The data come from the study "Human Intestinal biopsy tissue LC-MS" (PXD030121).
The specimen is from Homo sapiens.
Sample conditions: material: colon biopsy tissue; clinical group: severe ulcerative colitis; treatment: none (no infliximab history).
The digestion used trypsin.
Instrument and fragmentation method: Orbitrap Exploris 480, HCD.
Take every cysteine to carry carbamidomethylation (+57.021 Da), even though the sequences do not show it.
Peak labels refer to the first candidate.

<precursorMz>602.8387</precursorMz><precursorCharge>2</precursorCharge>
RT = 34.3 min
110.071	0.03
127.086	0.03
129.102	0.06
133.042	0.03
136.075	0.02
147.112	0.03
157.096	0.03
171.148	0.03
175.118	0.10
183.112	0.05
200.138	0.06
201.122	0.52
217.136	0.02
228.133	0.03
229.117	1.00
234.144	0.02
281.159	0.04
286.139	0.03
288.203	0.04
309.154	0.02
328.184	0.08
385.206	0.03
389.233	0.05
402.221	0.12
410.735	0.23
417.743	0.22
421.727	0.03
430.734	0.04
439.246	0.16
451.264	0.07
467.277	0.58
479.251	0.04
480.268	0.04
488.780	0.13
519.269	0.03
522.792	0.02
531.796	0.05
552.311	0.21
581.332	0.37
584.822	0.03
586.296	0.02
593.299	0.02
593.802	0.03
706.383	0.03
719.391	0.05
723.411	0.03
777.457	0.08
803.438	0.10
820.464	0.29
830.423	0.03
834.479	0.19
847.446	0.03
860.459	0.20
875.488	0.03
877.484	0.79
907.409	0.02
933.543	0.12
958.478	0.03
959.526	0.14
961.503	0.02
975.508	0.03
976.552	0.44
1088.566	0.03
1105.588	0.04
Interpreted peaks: 229.117 is b2; 877.484 is y7; 201.122 is a2; 976.552 is y8; 820.464 is y6; 410.735 is y6^2; 552.311 is y4; 860.459 is y7-NH3; 439.246 is y7^2; 959.526 is y8-NH3; 488.780 is y8^2; 402.221 is y6-NH3^2; 175.118 is y1; 803.438 is y6-NH3; 328.184 is b3; 451.264 is y3; 129.102 is internal VG-CO; 480.268 is y8-NH3^2; 1105.588 is y9; 430.734 is y7-NH3^2; 288.203 is y2; 385.206 is b4; 706.383 is y5-NH3; 286.139 is internal EVG; 157.096 is internal VG; 1088.566 is y9-NH3; 723.411 is y5; 136.075 is imm(Y)
Sequences that fit:
1. VEVGPK[+43.0058]TYIR, probability 90%
PTMs: carbamylation on K6
Theoretical neutral mass: 1203.6612 Da
Mass error: +1.4 ppm
Intensity explained: 66%
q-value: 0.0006
Species: Homo sapiens
Precursor neutral mass: 1203.663 Da
Order taken from the database: none